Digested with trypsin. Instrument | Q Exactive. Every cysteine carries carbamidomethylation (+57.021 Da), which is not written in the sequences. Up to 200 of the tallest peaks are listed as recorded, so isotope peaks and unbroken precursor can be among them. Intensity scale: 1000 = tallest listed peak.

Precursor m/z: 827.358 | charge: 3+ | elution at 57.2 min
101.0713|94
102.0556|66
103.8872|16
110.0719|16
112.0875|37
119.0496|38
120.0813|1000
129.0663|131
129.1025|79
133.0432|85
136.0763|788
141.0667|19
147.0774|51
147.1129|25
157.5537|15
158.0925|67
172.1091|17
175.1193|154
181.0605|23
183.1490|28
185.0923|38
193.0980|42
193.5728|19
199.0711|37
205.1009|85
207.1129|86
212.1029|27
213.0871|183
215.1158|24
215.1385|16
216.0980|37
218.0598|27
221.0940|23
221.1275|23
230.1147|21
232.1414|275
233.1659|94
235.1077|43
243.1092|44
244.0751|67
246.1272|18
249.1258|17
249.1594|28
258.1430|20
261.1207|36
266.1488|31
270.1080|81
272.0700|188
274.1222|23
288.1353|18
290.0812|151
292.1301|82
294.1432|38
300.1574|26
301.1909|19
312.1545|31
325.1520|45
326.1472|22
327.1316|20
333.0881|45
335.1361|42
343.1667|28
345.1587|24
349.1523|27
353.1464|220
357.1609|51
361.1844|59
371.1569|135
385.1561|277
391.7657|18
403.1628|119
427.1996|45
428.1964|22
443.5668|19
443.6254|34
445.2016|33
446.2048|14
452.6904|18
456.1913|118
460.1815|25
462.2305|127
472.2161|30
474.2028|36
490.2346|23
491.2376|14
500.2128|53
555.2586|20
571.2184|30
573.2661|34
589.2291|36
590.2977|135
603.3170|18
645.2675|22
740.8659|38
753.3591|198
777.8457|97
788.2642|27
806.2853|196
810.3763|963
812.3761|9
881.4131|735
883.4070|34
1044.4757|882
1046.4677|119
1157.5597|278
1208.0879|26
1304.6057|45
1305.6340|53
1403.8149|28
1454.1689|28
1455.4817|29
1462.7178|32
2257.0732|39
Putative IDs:
1) ECLADGCPDGTFIYAGYQTEGR (secure)
Modifications: only the fixed ones
Chemical formula: C105H154N28O38S2
Explained intensity: 78%
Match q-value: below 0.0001
Source protein: biotin--[biotin carboxyl-carrier protein] ligase (HMPREF9195_01810, A0AA87NPS2)
Neutral mass: 2479.052 Da
Order not shown by the fragments: E1-C2, G6-C7, P8-F12
Peak identities: y(1) (175.1193) | y(2) (232.1414) | y(3) (361.1844) | y(4) (462.2305) | y(5) (590.2977) | y(6) (753.3591) | y(7) (810.3763) | y(8) (881.4131) | y(9) (1044.4757) | y(10) (1157.5597) | b(2) (290.0812) | b(3) (403.1628) | b(4) (474.2028) | b(5) (589.2291) | b(7) (806.2853) | y(1)-NH3 (158.0925) | y(2)-NH3 (215.1158) | y(4)-NH3 (445.2016) | y(5)-NH3 (573.2661) | b(2)-H2O (272.0700) | b(3)-H2O (385.1561) | b(4)-H2O (456.1913) | b(5)-H2O (571.2184) | b(7)-H2O (788.2642) | a(1) (102.0556) | a(4) (446.2048) | internal-AG (129.0663) | internal-PD-CO (185.0923) | internal-GY-CO (193.0980) | internal-YA-CO (207.1129) | internal-QT-H2O (212.1029) | internal-PD (213.0871) | internal-GC (218.0598) | internal-GY (221.0940) | internal-TF-CO (221.1275) | internal-QT (230.1147) | internal-YA (235.1077) | internal-CL-CO (246.1272) | internal-TF (249.1258) | internal-PDG (270.1080) | internal-CL (274.1222) | internal-YQ (292.1301) | internal-LAD (300.1574) | internal-DGC (333.0881) | internal-CLA (345.1587) | internal-GYQ (349.1523) | internal-PDGT (371.1569) | imm. Q (101.0713) | imm. R-NH3 (112.0875) | imm. F (120.0813) | imm. C(cam) (133.0432) | imm. Y (136.0763)